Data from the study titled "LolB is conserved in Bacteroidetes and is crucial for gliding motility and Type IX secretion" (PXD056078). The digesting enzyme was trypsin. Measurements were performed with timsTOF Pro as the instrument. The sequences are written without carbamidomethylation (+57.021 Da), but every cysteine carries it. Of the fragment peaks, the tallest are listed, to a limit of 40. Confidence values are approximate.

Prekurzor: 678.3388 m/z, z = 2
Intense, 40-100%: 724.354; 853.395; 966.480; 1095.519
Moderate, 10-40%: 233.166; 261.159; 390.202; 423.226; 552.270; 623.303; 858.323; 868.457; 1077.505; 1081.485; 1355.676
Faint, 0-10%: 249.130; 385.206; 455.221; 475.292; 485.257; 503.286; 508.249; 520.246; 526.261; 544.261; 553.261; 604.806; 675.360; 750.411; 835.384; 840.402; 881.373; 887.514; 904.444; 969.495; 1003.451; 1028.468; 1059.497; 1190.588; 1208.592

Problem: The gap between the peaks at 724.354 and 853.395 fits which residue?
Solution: It works out to 129.041, which fits glutamate (E) (residue mass 129.043).

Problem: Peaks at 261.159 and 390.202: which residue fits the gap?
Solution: Difference 129.043, in line with glutamate (E) (residue mass 129.043).

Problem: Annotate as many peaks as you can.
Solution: y9 1095.519 | y7 853.395 | y8 966.480 | y6 724.354 | b3 390.202 | y9-H2O 1077.505 | precursor 1355.676 | b2 261.159 | y5 623.303 | a2 233.166 | y4 552.270 | y3 423.226 | a4 475.292 | y7-H2O 835.384 | y10-H2O 1190.588 | b4 503.286 | y10++ 604.806 | y10 1208.592 | int(LELE) 485.257

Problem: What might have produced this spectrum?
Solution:
1. FLELETAEFEK (almost certain)